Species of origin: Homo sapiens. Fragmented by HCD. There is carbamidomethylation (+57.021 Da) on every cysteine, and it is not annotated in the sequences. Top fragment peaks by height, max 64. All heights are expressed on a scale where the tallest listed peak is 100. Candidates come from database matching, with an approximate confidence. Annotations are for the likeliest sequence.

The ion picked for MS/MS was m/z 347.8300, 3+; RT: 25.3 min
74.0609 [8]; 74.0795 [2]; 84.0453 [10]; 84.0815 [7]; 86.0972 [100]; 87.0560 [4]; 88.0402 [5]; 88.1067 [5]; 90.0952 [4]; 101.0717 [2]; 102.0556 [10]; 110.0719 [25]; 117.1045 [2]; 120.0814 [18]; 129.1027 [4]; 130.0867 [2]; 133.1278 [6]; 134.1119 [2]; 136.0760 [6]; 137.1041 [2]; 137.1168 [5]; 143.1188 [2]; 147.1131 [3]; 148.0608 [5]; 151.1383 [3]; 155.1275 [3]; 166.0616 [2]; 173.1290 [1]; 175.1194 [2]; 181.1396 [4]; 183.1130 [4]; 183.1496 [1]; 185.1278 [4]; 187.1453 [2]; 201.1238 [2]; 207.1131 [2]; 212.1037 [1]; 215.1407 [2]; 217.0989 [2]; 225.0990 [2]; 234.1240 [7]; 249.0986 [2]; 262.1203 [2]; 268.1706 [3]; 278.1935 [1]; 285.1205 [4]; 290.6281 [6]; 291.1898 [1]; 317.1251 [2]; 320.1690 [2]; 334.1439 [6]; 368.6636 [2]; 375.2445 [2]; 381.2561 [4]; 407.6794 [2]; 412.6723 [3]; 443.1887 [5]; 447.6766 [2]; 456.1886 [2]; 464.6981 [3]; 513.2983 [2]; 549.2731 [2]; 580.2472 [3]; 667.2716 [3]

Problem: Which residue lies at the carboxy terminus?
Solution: E, that is, glutamate.

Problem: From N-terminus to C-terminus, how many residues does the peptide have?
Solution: 9 residues long.

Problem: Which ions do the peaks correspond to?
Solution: [(148.06, "y1 +E"), (285.12, "y2 +H"), (443.19, "y4 +GT"), (580.25, "y5 +H"), (290.63, "y5 2+"), (667.27, "y6 +S"), (334.14, "y6 2+"), (407.68, "y7 2+ +F"), (464.70, "y8 2+ +N"), (456.19, "y8-NH3 2+"), (225.10, "int. SH"), (234.12, "int. NF-CO"), (262.12, "int. NF"), (74.06, "Imm-T"), (84.05, "Imm-E-H2O"), (86.10, "Imm-L/I"), (87.06, "Imm-N"), (102.06, "Imm-E"), (110.07, "Imm-H"), (120.08, "Imm-F")]

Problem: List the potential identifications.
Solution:
  LNFSHGTHE [0.99]

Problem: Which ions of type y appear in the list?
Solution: y1, y2, y4, y5, y6, y7 and y8.

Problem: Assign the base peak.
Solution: m/z 86.0972, ion Imm-L/I, the immonium ion of leucine or isoleucine.